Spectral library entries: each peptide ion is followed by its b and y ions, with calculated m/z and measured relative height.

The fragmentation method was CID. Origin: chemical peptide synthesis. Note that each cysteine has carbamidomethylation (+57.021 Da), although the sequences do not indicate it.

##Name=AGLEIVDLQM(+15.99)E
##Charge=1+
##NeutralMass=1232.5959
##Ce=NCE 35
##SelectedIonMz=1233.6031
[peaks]
371.193 <2> (b4)
423.154 <10> (y3)
484.277 <9> (b5)
536.238 <11> (y4)
583.345 <22> (b6)
651.265 <38> (y5)
698.372 <49> (b7)
750.334 <32> (y6)
811.456 <100> (b8)
863.418 <21> (y7)
939.515 <98> (b9)
992.461 <9> (y8)
1086.550 <95> (b10)
1105.545 <8> (y9)
1162.566 <2> (y10)
//

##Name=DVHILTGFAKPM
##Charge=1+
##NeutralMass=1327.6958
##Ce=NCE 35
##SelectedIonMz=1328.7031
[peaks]
465.246 <33> (b4)
578.330 <31> (b5)
650.333 <6> (y6)
679.377 <25> (b6)
736.399 <22> (b7)
751.381 <6> (y7)
864.465 <8> (y8)
883.467 <75> (b8)
954.504 <100> (b9)
977.549 <3> (y9)
1082.599 <42> (b10)
1213.676 <6> (y11)
//

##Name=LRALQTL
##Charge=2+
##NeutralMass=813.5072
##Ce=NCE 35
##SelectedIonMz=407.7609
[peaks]
132.102 <18> (y1)
233.150 <74> (y2)
270.192 <14> (b2)
291.690 <2> (b5^2)
341.230 <2> (b3)
342.214 <42> (b6^2)
351.219 <3> (y6^2)
361.208 <14> (y3)
454.314 <25> (b4)
545.329 <16> (y5)
582.372 <100> (b5)
683.420 <77> (b6)
701.430 <2> (y6)
//

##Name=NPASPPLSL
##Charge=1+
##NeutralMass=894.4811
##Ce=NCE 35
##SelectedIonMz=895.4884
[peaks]
429.271 <3> (y4)
526.324 <100> (y5)
613.356 <17> (y6)
677.362 <10> (b7)
684.393 <2> (y7)
764.394 <16> (b8)
781.445 <7> (y8)
//

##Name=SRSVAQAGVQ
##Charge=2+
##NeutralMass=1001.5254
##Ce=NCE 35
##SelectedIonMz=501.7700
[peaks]
147.076 <17> (y1)
244.140 <3> (b2)
246.145 <7> (y2)
303.166 <11> (y3)
331.172 <1> (b3)
374.203 <22> (y4)
379.201 <5> (b8^2)
428.735 <32> (b9^2)
430.241 <13> (b4)
573.299 <7> (y6)
629.337 <28> (b6)
700.374 <29> (b7)
757.395 <14> (b8)
759.400 <5> (y8)
856.464 <100> (b9)
//

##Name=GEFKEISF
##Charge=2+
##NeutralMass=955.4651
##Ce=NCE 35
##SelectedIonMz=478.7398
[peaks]
166.086 <59> (y1)
187.071 <30> (b2)
231.621 <1> (b4^2)
253.118 <64> (y2)
296.142 <4> (b5^2)
334.140 <9> (b3)
352.684 <2> (b6^2)
366.202 <5> (y3)
385.708 <11> (y6^2)
396.200 <6> (b7^2)
450.229 <12> (y7^2)
462.235 <10> (b4)
495.245 <6> (y4)
591.277 <6> (b5)
623.340 <24> (y5)
704.361 <91> (b6)
770.408 <100> (y6)
791.393 <99> (b7)
//